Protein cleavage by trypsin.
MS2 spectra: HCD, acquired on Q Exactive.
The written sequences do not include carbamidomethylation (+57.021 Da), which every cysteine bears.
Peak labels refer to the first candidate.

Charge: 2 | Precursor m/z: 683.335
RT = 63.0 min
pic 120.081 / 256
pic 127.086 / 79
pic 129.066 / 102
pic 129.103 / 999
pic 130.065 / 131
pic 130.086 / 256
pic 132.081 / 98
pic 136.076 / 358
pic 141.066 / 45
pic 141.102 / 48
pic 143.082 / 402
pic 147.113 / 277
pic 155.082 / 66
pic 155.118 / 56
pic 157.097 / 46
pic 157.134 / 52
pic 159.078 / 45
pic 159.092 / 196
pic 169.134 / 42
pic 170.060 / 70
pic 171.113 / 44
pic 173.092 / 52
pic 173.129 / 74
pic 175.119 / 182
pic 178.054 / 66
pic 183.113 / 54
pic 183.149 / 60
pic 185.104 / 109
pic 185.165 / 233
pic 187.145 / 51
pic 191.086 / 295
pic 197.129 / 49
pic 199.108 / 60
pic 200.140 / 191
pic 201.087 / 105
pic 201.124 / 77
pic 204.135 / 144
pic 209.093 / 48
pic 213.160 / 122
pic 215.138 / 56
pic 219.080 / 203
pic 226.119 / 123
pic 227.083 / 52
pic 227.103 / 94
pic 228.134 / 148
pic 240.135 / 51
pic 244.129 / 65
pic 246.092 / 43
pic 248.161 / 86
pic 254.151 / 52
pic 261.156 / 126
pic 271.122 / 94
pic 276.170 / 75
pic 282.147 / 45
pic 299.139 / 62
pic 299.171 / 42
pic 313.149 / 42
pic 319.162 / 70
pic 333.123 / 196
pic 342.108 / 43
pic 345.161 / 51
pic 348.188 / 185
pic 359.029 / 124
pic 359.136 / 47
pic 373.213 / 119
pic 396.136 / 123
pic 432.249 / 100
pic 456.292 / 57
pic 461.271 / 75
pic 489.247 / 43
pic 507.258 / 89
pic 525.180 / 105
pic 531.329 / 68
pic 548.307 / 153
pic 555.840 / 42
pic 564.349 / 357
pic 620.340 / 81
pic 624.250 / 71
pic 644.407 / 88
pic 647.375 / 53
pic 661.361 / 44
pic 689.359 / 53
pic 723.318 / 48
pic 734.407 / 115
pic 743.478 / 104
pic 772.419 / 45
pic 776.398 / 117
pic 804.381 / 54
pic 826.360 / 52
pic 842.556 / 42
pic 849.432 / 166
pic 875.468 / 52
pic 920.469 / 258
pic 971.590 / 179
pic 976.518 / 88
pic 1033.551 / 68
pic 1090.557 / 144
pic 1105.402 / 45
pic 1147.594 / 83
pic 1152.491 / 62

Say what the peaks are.
147.113,y1+ +K
261.156,y2+ +N
348.188,y3+ +S
461.271,y4+ +L
548.307,y5+ +S
647.375,y6+ +V
734.407,y7+ +S
849.432,y8+ +N(deam)
920.469,y9+ +A
1033.551,y10+ +L
1147.594,y11+ +N
219.080,b2+ +SM
333.123,b3+ +N
129.103,y1-H2O+
130.086,y1-NH3+
244.129,y2-NH3+
191.086,a2+
299.171,int NLA

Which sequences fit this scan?
SMNLAN(deam)SVSLSNK [very high]

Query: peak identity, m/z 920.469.
The signal at m/z 920.469 corresponds to y9+, namely the last 9 residues (ANSVSLSNK), charge 1+.

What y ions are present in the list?
y1, y2, y3, y4, y5, y6, y7, y8, y9, y10 and y11.

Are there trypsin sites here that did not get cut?
No missed sites.